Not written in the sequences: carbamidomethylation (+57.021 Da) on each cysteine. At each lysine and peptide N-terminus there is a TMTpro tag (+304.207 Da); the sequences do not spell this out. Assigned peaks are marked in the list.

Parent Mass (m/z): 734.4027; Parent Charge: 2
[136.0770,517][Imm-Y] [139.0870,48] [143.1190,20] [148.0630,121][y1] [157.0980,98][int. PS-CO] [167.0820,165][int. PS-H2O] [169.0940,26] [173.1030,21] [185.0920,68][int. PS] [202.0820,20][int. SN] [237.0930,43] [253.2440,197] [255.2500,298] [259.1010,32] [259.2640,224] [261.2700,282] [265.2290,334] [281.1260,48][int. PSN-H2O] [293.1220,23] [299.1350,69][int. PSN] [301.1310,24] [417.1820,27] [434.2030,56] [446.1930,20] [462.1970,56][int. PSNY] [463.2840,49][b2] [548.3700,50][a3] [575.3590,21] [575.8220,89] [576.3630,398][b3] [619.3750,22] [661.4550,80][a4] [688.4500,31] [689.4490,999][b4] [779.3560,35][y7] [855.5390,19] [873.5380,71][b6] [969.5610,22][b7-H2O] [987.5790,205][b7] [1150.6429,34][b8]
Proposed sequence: TGLIPSNYVAE (99%)
Modifications: only the fixed ones | Theoretical neutral mass: 1466.7941 Da | Mass error: -2.2 ppm | Matched intensity: 63% | Bonds covered: 7 of 10 | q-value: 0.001 | From protein: Osteoclast-stimulating factor 1 (Ostf1, G3ICW1) | Peptide ends: one end was not made by the enzyme | Order taken from the database: T1-G2, P5-S6, V9-A10

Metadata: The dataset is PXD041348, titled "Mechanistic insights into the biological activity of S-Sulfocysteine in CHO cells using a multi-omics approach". Taxon: Cricetulus griseus. The peptides come from proteins digested with trypsin. These spectra were measured on timsTOF Pro.